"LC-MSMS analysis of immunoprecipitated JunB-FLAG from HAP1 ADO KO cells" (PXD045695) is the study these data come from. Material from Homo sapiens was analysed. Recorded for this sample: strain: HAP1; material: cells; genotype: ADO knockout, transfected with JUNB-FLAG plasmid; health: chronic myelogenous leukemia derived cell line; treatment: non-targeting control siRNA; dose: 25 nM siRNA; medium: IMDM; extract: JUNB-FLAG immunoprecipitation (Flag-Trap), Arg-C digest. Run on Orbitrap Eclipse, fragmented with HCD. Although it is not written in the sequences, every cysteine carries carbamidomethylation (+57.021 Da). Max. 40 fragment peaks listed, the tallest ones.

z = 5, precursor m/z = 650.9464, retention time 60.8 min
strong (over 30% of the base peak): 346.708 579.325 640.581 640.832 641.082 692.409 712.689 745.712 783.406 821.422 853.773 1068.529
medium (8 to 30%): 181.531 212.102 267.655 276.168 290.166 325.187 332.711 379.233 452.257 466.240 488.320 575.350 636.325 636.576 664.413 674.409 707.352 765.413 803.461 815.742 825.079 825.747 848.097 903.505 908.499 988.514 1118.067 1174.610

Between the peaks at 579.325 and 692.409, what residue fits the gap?
The peaks are 113.084 apart, matching leucine or isoleucine (L/I) with residue mass 113.084.

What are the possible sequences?
KAHEILPNLVCCSAKNLRDIDEVSSLLR
Chance of being right: 99%

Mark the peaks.
212.10 → int. PN
290.17 → b5++
325.19 → int. LPN
346.71 → b6++
452.26 → b8++
466.24 → b4+
488.32 → y4+
575.35 → y5+
579.33 → b5+
664.41 → a6+
692.41 → b6+
712.69 → y18+++
745.71 → y19+++
765.41 → y13++
783.41 → y20+++
803.46 → y7+
821.42 → y21+++
853.77 → y22+++
903.51 → b8+
908.50 → y16++
988.51 → y17++
1068.53 → y18++
1118.07 → y19++
1174.61 → y20++